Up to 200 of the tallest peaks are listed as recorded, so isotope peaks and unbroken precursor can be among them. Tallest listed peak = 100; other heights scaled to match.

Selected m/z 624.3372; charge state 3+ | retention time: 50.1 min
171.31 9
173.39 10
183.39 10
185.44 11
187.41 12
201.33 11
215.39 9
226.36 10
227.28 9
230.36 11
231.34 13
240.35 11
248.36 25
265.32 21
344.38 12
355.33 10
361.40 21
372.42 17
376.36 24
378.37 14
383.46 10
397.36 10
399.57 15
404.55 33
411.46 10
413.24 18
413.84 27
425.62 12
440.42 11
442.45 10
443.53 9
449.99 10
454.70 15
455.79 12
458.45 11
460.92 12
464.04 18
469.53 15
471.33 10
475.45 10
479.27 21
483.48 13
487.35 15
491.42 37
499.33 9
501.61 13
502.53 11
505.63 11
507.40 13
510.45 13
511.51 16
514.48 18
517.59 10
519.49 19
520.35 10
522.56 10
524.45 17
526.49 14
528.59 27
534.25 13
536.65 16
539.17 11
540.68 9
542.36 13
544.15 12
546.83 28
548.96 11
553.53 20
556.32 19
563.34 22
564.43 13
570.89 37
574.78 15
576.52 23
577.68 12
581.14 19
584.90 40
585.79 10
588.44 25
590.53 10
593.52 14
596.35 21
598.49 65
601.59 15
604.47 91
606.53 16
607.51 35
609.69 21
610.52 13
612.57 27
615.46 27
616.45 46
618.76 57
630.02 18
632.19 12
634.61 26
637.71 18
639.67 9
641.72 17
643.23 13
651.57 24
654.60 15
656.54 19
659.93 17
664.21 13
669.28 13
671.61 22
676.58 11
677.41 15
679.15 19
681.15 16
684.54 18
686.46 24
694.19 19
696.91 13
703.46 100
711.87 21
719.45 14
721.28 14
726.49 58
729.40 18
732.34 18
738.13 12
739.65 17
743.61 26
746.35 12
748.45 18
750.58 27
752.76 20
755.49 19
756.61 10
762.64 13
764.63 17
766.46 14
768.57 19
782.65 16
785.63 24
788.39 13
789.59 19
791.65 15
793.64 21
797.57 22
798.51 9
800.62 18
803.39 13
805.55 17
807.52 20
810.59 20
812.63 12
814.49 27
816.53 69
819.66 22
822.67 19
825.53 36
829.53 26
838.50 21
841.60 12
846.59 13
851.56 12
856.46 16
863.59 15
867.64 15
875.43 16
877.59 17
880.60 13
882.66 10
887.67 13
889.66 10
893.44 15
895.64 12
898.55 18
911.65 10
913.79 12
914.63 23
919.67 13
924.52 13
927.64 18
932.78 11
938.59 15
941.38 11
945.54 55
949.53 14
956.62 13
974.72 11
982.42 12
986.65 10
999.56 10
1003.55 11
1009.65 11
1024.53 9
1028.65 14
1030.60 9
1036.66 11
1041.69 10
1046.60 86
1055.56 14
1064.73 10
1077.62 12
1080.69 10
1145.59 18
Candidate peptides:
- NRTPEKVTELVLDNSR | near certain
Precursor mass error: -0.6 ppm
Cleavages seen: 10 of 15
Protein: Acidic leucine-rich nuclear phosphoprotein 32 family member (ANP32E, A0A6J0U6F7)
Residues: 13-28
Annotated peaks:
y3: 376.36
y4: 491.42
b10++: 584.90
b5: 598.49
y5: 604.47
prec-H2O+++: 618.76
b11++: 634.61
y6: 703.46
b6: 726.49
b14++: 805.55
y7: 816.53
b7: 825.53
y8: 945.54
y9: 1046.60
b9: 1055.56

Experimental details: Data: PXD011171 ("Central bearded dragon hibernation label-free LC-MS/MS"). The sample under study is from Pogona vitticeps. Digestion: trypsin. For these measurements the instrument was Orbitrap Fusion Lumos. Fragments were measured at unit resolution, so match them within 0.5 m/z.